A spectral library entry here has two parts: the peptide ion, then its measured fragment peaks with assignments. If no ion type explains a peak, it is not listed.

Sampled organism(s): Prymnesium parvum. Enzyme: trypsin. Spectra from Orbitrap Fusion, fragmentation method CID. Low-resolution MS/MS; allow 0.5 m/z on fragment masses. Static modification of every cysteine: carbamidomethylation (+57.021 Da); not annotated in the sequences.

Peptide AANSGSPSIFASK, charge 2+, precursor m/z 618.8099
234.19|0.108 "y2"
257.13|0.076 "b3"
305.14|0.089 "y3"
344.12|0.133 "b4"
384.09|0.055 "b5-17"
401.14|0.125 "b5"
452.27|0.272 "y4"
453.16|0.090 "y4 isotope"
470.29|0.163 "b6-18"
471.11|0.215 "b6-17"
488.25|0.204 "b6"
538.81|0.087 "y11-18^2+"
547.73|0.165 "y11^2+"
565.28|0.054 "y5"
609.85|1.000 "precursor-18^2+"
749.51|0.523 "y7"
750.41|0.202 "y7 isotope"
767.41|0.049 "b9-18"
785.48|0.089 "b9"
786.42|0.052 "b9 isotope"
836.43|0.254 "y8"
837.41|0.087 "y8 isotope"
893.44|0.362 "y9"
894.54|0.151 "y9 isotope"
980.54|0.173 "y10"
981.45|0.079 "y10 isotope"
1003.56|0.078 "b11"
Estimated confidence: 99%

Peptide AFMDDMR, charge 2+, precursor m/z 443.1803
191.11|0.375 "a2"
219.14|0.416 "b2"
288.27|0.105 "y2-18"
306.14|0.105 "y2"
334.18|0.081 "y5^2+"
350.16|0.068 "b3"
407.77|0.059 "y6^2+"
421.28|0.053 "y3"
434.22|0.151 "precursor-18^2+"
437.18|0.140 "a4"
536.24|0.234 "y4"
580.20|0.075 "b5"
667.30|1.000 "y5"
668.32|0.048 "y5 isotope"
Estimated confidence: 99%

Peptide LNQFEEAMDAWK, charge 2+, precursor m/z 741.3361
356.18|0.416 "b3"
404.21|0.274 "y3"
503.25|0.479 "b4"
519.26|1.000 "y4"
632.32|0.277 "b5"
633.31|0.447 "y5-17"
650.28|0.466 "y5"
685.25|0.582 "y11^2+"
721.37|0.354 "y6"
850.45|0.416 "y7"
946.41|0.300 "b8-17"
963.38|0.299 "b8"
979.60|0.257 "y8"
Estimated confidence: 99%

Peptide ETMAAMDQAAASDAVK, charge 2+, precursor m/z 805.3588
344.10|0.303 "b3-18"
415.24|0.454 "b4-18"
432.19|0.320 "y4"
433.24|0.244 "b4"
519.32|0.775 "y5"
520.20|0.253 "y5 isotope"
590.34|0.544 "y6"
591.39|0.173 "y6 isotope"
617.25|0.354 "b6-18"
635.30|0.225 "b6"
661.43|0.872 "y7"
662.29|0.131 "y7 isotope"
732.43|0.474 "y8"
733.52|0.251 "y8 isotope"
796.33|0.289 "precursor-18^2+"
860.52|0.264 "y9"
878.44|0.196 "b8"
931.41|0.316 "b9-18"
949.46|0.258 "b9"
975.53|1.000 "y10"
976.52|0.347 "y10 isotope"
1002.39|0.147 "b10-18"
1020.35|0.223 "b10"
1073.60|0.144 "b11-18"
1091.40|0.320 "b11"
1092.40|0.153 "b11 isotope"
1106.53|0.932 "y11"
1107.67|0.384 "y11 isotope"
1177.60|0.420 "y12"
1178.60|0.426 "b12"
1248.58|0.165 "y13"
1249.57|0.152 "y13 isotope"
1463.69|0.144 "b15"
Estimated confidence: 99%